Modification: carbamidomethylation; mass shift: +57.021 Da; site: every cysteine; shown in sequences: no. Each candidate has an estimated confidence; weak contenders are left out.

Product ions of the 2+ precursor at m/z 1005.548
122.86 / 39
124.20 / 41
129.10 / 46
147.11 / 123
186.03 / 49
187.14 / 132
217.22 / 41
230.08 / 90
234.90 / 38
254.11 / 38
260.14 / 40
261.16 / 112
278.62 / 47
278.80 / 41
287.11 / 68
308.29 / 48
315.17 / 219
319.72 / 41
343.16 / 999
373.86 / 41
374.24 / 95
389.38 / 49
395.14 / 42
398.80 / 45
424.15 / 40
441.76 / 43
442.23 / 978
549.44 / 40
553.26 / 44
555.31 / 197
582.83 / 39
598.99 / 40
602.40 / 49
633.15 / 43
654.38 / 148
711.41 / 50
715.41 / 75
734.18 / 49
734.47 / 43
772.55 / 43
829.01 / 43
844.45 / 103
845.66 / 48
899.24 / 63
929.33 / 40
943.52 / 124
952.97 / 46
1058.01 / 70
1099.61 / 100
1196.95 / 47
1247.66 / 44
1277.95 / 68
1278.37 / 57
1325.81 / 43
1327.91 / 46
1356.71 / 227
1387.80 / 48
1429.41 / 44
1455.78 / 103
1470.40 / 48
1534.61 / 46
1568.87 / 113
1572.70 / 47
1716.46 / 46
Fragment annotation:
  147.11 y1
  261.16 y2
  374.24 y3
  715.41 y7
  844.45 y8
  943.52 y9
  1099.61 y11
  1356.71 y14
  1455.78 y15
  1568.87 y16
  230.08 b2
  343.16 b3
  442.23 b4
  555.31 b5
  654.38 b6
  711.41 b7
  129.10 y1-H2O
  315.17 a3
Proposed peptide: [+43.0058]-ADLVIVGAEGVVENGGIINK
Certainty: near certain, 99%
Modifications: carbamylation on the N-terminus | Chemical formula: C87H148N24O30 | Monoisotopic mass: 2009.0793 Da | Matched intensity: 64% | Cleavages seen: 13 of 19 | From protein: Translation initiation factor eIF2B subunit alpha (EIF2B1, Q14232) | Location: 190-209 | Taxon: Homo sapiens

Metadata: Organism(s): Homo sapiens. Sample conditions: clinical group: histologically normal; time: adult; material: CD4+ T cells; extract: basic reversed-phase peptide fractionation; method: basic reversed-phase fractionation, LTQ Orbitrap Elite; fraction: 09. Digestion: trypsin. Fragmented by HCD.